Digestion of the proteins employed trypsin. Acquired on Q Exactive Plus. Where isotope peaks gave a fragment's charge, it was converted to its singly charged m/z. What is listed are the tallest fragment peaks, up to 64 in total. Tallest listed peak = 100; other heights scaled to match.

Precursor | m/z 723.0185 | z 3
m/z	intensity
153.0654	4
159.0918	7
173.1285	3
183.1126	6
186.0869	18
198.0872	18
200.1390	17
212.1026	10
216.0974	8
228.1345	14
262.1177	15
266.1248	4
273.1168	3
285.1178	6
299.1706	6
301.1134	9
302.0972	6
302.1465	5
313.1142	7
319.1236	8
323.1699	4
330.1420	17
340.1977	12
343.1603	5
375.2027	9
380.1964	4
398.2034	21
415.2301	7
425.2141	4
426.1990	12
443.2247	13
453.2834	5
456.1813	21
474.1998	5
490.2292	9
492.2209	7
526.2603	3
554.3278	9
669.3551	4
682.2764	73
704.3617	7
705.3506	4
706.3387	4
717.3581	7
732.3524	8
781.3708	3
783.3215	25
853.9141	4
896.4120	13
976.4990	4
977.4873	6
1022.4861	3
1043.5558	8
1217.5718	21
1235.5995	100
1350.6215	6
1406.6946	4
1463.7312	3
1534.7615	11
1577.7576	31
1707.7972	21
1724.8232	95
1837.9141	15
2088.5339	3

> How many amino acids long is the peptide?
Residues: 20.

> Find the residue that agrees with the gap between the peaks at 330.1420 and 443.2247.
The gap equals 113.0827 and corresponds to leucine or isoleucine (L/I), which has a residue mass of 113.0841.

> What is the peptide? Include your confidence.
GSANIFNLDPNKLTPEHQGD
Match probability: 0.99

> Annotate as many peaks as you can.
y3 +QGD = 319.1236, y4 +H = 456.1813, y6 +PE = 682.2764, y7 +T = 783.3215, y8 +L = 896.4120, y11 +PNK = 1235.5995, y12 +D = 1350.6215, y13 +L = 1463.7312, y13²⁺ = 732.3524, y14 +N = 1577.7576, y15 +F = 1724.8232, y16 +I = 1837.9141, b3 +GSA = 216.0974, b4 +N = 330.1420, b5 +I = 443.2247, y3-H2O = 301.1134, y3-NH3 = 302.0972, y11-H2O = 1217.5718, y15-NH3 = 1707.7972, y15-H2O²⁺ = 853.9141, b3-H2O = 198.0872, b4-NH3 = 313.1142, b5-H2O = 425.2141, b5-NH3 = 426.1990, a4 = 302.1465, a5 = 415.2301, internal-AN = 186.0869, internal-NI-CO = 200.1390, internal-PN = 212.1026, internal-NI = 228.1345, internal-FN = 262.1177, internal-HQ = 266.1248, internal-SAN = 273.1168, internal-ANI = 299.1706, internal-PNK = 340.1977, internal-NLD = 343.1603, internal-NIF = 375.2027, internal-PNKL = 453.2834, internal-FNLD = 490.2292, internal-PEHQ = 492.2209, internal-PNKLT = 554.3278

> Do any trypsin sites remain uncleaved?
Cleavage did not occur after K12; the total is 1.

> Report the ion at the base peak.
The signal at m/z 1235.5995 is annotated y11: the last 11 residues (PNKLTPEHQGD), charge 1+.

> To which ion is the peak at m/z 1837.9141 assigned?
The identity of the m/z 1837.9141 peak is y16: the last 16 residues (IFNLDPNKLTPEHQGD), charge 1+.

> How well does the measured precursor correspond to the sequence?
theoretical_mz=723.0187; error=-0.2 ppm.